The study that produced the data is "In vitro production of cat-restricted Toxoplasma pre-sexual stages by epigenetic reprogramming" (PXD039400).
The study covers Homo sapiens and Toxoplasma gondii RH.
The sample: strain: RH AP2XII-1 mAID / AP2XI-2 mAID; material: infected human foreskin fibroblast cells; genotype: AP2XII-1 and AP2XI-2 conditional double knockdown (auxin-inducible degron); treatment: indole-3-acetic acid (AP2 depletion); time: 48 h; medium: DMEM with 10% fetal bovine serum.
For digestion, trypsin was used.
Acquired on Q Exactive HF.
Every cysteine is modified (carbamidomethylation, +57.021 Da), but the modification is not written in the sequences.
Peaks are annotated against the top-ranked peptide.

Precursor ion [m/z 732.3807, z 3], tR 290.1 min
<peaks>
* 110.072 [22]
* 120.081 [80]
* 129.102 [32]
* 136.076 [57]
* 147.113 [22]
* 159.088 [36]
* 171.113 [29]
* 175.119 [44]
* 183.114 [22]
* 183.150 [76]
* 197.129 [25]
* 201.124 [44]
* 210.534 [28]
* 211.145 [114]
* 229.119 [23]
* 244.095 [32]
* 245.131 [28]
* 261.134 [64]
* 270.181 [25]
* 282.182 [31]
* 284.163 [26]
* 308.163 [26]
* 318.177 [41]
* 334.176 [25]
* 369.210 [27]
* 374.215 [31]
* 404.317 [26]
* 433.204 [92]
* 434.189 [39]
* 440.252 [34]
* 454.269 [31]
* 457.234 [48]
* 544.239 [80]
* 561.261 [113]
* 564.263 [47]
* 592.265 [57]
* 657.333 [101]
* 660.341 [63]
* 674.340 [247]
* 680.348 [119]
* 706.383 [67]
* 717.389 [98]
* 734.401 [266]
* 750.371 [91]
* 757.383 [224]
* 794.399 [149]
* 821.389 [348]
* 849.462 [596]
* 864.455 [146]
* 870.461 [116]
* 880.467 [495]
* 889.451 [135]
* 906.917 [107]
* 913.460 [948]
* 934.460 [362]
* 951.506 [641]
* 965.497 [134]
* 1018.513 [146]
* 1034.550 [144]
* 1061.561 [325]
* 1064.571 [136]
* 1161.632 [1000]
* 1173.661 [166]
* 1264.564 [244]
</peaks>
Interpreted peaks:
147.113	y1 +K
318.177	y3 +NG
433.204	y4 +D
561.261	y5 +Q
674.340	y6 +I
821.389	y7 +M(+15.99)
934.460	y8 +L
171.113	b2 +LG
270.181	b3 +V
734.401	b7
129.102	y1-H2O
544.239	y5-NH3
757.383	y7-CH4SO
870.461	y8-CH4SO
440.252	b5-H2O
136.076	imm. Y
Possible peptides:
#1 LGVSTIYGIEEVLM(+15.99)IQDNGK (confidence 0.99)
Mods: oxidation on M14 | Molecular formula: C96H159N23O33S | Explained intensity: 23% | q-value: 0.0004 | Observed mass: 2194.120 Da | Residues the ladder does not order: L1-G2, S4-Y7, G8-V12, N18-G19